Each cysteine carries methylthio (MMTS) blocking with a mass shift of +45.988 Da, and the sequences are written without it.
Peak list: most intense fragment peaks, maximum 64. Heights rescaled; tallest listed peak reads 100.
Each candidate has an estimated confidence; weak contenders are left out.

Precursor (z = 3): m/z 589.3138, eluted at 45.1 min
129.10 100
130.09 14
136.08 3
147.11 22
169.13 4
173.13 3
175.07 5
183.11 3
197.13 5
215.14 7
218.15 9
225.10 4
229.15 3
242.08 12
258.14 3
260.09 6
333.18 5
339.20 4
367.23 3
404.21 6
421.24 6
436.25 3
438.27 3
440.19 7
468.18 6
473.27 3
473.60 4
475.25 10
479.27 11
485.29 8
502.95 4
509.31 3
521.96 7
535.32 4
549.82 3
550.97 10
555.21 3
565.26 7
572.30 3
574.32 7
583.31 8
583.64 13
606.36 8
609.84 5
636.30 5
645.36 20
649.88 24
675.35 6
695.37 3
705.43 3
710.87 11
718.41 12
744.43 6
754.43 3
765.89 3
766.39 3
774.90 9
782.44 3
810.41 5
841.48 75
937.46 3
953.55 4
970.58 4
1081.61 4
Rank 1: DSGAHSLQGVGR(+14.02)GLAQAK [80%]
Ions assigned:
129.10 100 y1-H2O
130.09 14 y1-NH3
136.08 3 none
147.11 22 y1
169.13 4 none
173.13 3 none
175.07 5 a2
183.11 3 none
197.13 5 none
215.14 7 none
218.15 9 y2
225.10 4 none
229.15 3 none
242.08 12 b3-H2O
258.14 3 none
260.09 6 b3
333.18 5 none
339.20 4 none
367.23 3 none
404.21 6 none
421.24 6 none
436.25 3 none
438.27 3 none
440.19 7 a5
468.18 6 b5
473.27 3 none
473.60 4 none
475.25 10 none
479.27 11 none
485.29 8 none
502.95 4 y15+++
509.31 3 none
521.96 7 y16+++
535.32 4 none
549.82 3 y11++
550.97 10 y17+++
555.21 3 b6
565.26 7 none
572.30 3 none
574.32 7 none
583.31 8 parent-H2O+++
583.64 13 parent-NH3+++
606.36 8 y12++
609.84 5 none
636.30 5 none
645.36 20 none
649.88 24 y13++
675.35 6 b14++
695.37 3 none
705.43 3 none
710.87 11 b15++
718.41 12 y14++
744.43 6 none
754.43 3 none
765.89 3 b16-H2O++
766.39 3 b16-NH3++
774.90 9 b16++
782.44 3 y16++
810.41 5 b17++
841.48 75 none
937.46 3 none
953.55 4 y10-NH3
970.58 4 y10
1081.61 4 y11-NH3

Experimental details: The sample was obtained from Marchantia polymorpha. The proteins were cleaved with trypsin. The measurements used Orbitrap Exploris 480 as the mass spectrometer and HCD for fragmentation.